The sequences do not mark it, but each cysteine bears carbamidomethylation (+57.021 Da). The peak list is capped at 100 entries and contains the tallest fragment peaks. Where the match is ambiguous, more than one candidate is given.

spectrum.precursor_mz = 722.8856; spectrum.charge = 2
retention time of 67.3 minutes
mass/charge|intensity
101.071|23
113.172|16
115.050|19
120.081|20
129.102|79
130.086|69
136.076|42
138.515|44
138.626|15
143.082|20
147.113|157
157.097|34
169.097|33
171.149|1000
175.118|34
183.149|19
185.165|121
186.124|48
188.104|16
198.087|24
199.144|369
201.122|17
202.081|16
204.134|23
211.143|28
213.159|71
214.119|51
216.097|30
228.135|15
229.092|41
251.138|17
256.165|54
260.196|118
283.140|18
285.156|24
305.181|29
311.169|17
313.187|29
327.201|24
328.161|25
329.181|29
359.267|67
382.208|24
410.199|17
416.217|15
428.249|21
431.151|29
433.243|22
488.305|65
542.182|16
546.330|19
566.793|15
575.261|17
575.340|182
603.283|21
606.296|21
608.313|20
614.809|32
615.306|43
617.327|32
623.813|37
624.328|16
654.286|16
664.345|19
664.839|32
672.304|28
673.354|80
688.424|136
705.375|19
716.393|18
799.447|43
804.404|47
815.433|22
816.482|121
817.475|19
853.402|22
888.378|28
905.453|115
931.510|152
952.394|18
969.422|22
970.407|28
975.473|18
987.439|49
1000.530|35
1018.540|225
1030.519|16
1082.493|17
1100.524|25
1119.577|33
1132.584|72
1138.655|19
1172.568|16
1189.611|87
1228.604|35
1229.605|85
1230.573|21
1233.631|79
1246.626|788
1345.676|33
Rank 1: VVGGNSDQLSEVLK (99%)
PTMs: none
Elemental formula: C61H105N17O23
Mass error: -0.2 ppm
Explained intensity: 73%
Backbone bonds with an ion: 13 of 13
Neutral mass: 1443.757 Da
Stretches of unproven order: none
Identified fragments:
mz,ion
147.11,y1
260.20,y2
359.27,y3
488.31,y4
575.34,y5
688.42,y6
816.48,y7
931.51,y8
1018.54,y9
1132.58,y10
566.79,y10++
1189.61,y11
1246.63,y12
623.81,y12++
673.35,y13++
199.14,b2
256.17,b3
313.19,b4
129.10,y1-H2O
130.09,y1-NH3
799.45,y7-NH3
1000.53,y9-H2O
1172.57,y11-NH3
1228.60,y12-H2O
1229.61,y12-NH3
614.81,y12-H2O++
615.31,y12-NH3++
664.35,y13-H2O++
664.84,y13-NH3++
410.20,b5-NH3
853.40,b9-NH3
171.15,a2
115.05,internal-GG
157.10,internal-VG
201.12,internal-LS
202.08,internal-NS
214.12,internal-VGG
229.09,internal-GGN
311.17,internal-QLS-H2O
328.16,internal-VGGN
329.18,internal-QLS
101.07,Q immonium
Another precursor seems to contribute: LVNTLTEEIQTGK (2+), giving y2 204.13, b2 213.16, y3 305.18, b3 327.20, b4 428.25, y4 433.24, y7 804.40, y8 905.45, y11 1233.63

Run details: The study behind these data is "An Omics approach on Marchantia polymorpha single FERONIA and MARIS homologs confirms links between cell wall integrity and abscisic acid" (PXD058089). Derived from Marchantia polymorpha. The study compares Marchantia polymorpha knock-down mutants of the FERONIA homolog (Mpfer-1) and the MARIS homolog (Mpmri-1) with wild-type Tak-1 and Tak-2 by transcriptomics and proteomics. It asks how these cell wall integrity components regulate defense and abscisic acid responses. Experimental condition: run type: fraction series; material: thallus with rhizoids; pooled conditions: Tak-1, Tak-2, Mpfer-1, Mpmri-1; extract: strong cation exchange fractionation; fraction: SCX fraction 5. Cleaved with trypsin. Setup: Q Exactive Plus, HCD.